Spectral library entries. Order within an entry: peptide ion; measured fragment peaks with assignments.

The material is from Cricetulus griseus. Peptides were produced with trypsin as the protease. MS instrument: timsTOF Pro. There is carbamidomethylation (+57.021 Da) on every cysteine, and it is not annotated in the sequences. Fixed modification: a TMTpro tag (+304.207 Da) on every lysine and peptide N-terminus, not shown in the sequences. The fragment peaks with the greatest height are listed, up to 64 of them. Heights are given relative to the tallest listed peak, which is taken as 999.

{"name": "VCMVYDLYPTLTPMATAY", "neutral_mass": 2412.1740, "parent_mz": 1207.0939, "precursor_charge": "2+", "peakList": {"104.054": [70, "imm M"], "136.077": [620, "imm Y"], "141.099": 43, "145.098": [104, "int. AT-CO"], "153.103": 318, "155.085": 121, "171.112": [241, "int. PT-CO"], "173.093": [137, "int. AT"], "175.092": 34, "181.098": [286, "int. PT-H2O"], "183.103": 39, "199.109": [131, "int. PT"], "201.108": 260, "229.099": [128, "int. PM"], "251.248": 306, "255.252": 279, "257.257": 306, "259.264": 299, "261.273": 296, "265.284": 303, "300.140": 51, "329.106": 35, "363.162": 66, "383.176": 95, "395.228": 78, "397.716": 29, "401.187": [111, "int. TPMA"], "413.239": [169, "int. PTLT"], "454.212": 104, "472.221": [83, "int. PMATA"], "502.232": 59, "555.258": 46, "564.321": [59, "b(2)"], "573.268": 40, "635.283": [96, "y(6)-H2O"], "641.328": [39, "int. PTLTPM"], "653.293": [962, "y(6)"], "695.354": [88, "b(3)"], "712.371": 72, "736.338": [50, "y(7)-H2O"], "754.341": [410, "y(7)"], "765.380": 51, "794.419": [222, "b(4)"], "796.426": 34, "813.416": 85, "867.430": [99, "y(8)"], "871.955": 52, "884.451": 59, "957.483": [90, "b(5)"], "1065.526": [393, "y(10)"], "1072.515": [348, "b(6)"], "1185.596": [682, "b(7)"], "1189.589": 31, "1228.589": [29, "y(11)"], "1348.655": [999, "b(8)"], "1446.708": 35, "1546.767": [105, "b(10)"], "1641.834": [172, "b(11)-H2O"], "1725.897": 30, "1731.870": 75, "1760.891": [433, "b(12)"], "1839.946": [42, "b(13)-H2O"], "1970.998": [42, "b(14)-H2O"], "2394.169": 91}}
Conf.: very strong

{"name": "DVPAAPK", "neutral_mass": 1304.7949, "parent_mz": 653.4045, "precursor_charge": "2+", "peakList": {"110.073": 34, "141.104": 47, "147.106": 39, "149.097": 28, "160.077": 17, "170.063": 17, "173.083": 24, "179.165": 13, "198.133": 15, "229.114": 21, "235.114": 10, "239.136": 10, "253.242": 754, "257.256": 999, "261.270": 959, "263.124": 21, "265.284": 771, "287.120": 13, "289.152": 22, "305.215": [22, "tag ion"], "309.138": 12, "337.193": 43, "349.261": 15, "388.241": 11, "390.242": 11, "393.253": 15, "420.243": [130, "b(1)"], "451.317": [32, "y(1)"], "483.293": 14, "491.312": [50, "a(2)"], "503.255": 18, "519.313": [131, "b(2)"], "529.322": 21, "531.286": 16, "548.373": [210, "y(2)"], "616.369": [17, "b(3)"], "619.408": [102, "y(3)"], "629.370": 24, "632.376": 17, "658.381": 12, "660.452": 15, "687.395": [132, "b(4)"], "690.435": [14, "y(4)"], "694.370": 16, "731.452": 17, "758.434": [116, "b(5)"], "786.523": 11, "787.496": [145, "y(5)"], "886.574": [22, "y(6)"], "1144.664": 34, "1147.660": 24, "1149.668": 74, "1152.152": 11, "1153.707": 15, "1255.710": 13, "1305.805": [143, "parent"], "1430.838": 24, "1556.842": 10}}
Conf.: very strong

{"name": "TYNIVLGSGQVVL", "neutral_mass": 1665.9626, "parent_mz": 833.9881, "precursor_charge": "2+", "peakList": {"110.069": 28, "120.081": 92, "136.077": [116, "imm Y"], "141.067": 41, "143.118": 25, "145.062": [268, "int. GS"], "159.090": 31, "162.089": 93, "169.074": 59, "171.129": 115, "173.128": 26, "175.118": 35, "183.112": 149, "185.166": 49, "186.089": [115, "int. GQ"], "219.117": 33, "233.179": 88, "253.243": 333, "255.248": 412, "259.265": 378, "261.270": 319, "265.284": 373, "267.292": 428, "277.129": 30, "309.185": 65, "311.159": 38, "315.184": 34, "330.143": [25, "int. GSGQ"], "393.266": 30, "399.274": 39, "401.193": 42, "406.266": [34, "b(1)"], "429.209": 45, "483.260": 25, "528.287": 32, "542.292": 64, "569.325": [67, "b(2)"], "577.338": 28, "642.358": 31, "649.374": 27, "669.882": 32, "683.366": [393, "b(3)"], "767.372": 54, "768.453": [105, "a(4)"], "774.402": 25, "795.454": 25, "796.451": [764, "b(4)"], "849.436": 48, "867.523": [45, "a(5)"], "894.521": 27, "895.519": [999, "b(5)"], "992.511": 32, "1008.604": [499, "b(6)"], "1065.625": [252, "b(7)"], "1134.664": 26, "1152.655": [30, "b(8)"], "1191.680": 80, "1208.683": 122, "1226.717": 29, "1319.721": [85, "b(10)-H2O"], "1337.737": [41, "b(10)"], "1401.763": 28, "1418.780": 45, "1436.802": [249, "b(11)"]}}
Conf.: very strong